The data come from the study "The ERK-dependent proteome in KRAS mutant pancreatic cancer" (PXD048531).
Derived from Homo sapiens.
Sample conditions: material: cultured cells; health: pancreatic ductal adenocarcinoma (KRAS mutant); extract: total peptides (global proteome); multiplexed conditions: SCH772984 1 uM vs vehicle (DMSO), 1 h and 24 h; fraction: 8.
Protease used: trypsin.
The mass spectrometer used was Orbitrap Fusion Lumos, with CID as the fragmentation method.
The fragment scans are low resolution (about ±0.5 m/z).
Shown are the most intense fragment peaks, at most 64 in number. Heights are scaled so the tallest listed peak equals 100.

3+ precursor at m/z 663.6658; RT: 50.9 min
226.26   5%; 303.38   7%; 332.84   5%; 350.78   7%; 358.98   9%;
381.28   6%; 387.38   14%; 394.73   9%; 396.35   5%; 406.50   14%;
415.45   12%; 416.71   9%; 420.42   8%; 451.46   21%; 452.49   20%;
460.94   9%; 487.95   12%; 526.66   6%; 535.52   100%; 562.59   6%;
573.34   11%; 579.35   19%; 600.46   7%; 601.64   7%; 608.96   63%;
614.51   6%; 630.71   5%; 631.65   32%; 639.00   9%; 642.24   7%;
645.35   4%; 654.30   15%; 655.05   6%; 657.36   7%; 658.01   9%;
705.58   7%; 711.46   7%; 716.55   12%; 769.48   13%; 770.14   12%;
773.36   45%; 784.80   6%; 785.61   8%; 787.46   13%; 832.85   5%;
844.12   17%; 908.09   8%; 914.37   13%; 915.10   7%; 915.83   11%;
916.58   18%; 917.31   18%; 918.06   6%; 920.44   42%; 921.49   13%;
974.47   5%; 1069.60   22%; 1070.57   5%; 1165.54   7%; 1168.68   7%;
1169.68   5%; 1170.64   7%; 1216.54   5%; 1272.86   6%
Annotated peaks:
303.38	y2
387.38	y6^2
460.94	b5^2
535.52	y9^2
573.34	b7^2
608.96	b8^2
614.51	b3-NH3
631.65	b3
657.36	b9^2
773.36	y6
787.46	b11^2
844.12	b12^2
908.09	b13^2
920.44	b5
921.49	b5 M+1
1069.60	y9
1070.57	y9 M+1
1216.54	b8
Proposed sequence: [TMTpro]-TPQC[Carbamidomethyl]EPQAPEMLQR
Confidence: very high, 99%
Formula: C77[13C]7H138N22[15N]2O27S2 | Monoisotopic mass: 1987.9780 Da | Precursor error: -1.2 ppm | Intensity explained: 50% | Protein match: Nuclear factor NF-kappa-B p100 subunit (NFKB2, Q00653) | Position in protein: 429-442 | Species: Homo sapiens | Residues whose order the peaks leave open: T1-Q3, C4-E5, P6-Q7, E10-M11